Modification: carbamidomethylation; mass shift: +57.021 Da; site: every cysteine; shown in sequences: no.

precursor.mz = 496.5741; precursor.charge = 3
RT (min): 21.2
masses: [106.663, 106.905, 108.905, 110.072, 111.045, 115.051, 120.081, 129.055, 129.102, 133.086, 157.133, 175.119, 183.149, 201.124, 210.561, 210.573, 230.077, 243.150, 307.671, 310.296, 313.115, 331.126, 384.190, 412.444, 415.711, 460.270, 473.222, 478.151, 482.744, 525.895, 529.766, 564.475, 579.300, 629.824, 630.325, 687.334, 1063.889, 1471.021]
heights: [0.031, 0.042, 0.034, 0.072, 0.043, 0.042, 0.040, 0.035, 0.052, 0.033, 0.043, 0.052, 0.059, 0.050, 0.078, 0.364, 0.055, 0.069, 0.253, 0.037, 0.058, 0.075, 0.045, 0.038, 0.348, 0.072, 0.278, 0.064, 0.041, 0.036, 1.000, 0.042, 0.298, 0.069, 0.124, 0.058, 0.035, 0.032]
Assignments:
mz,ion
175.119,y1 +R
243.150,y4^2 +GPR
307.671,y5^2 +E
415.711,y7^2 +TD
473.222,y8^2 +D
529.766,y9^2 +I
579.300,y10^2 +V
629.824,y11^2 +T
687.334,y12^2 +D
115.051,b2 +GG
230.077,b3 +D
331.126,b4 +T
313.115,b4-18
201.124,int(TV)
Proposed peptides:
#1 GGDTVIDTDEGPRR - confident
Molecular formula: C59H98N20O25 | Monoisotopic mass: 1486.7012 Da | Error: -0.5 ppm | Backbone bonds with an ion: 9 of 13 | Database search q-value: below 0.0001 | Species: Cupriavidus necator | Measured neutral mass: 1486.700 Da

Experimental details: Species: Cupriavidus necator H16. The peptides result from digestion with trypsin. For these measurements the instrument was Q Exactive HF and fragmentation was done by HCD.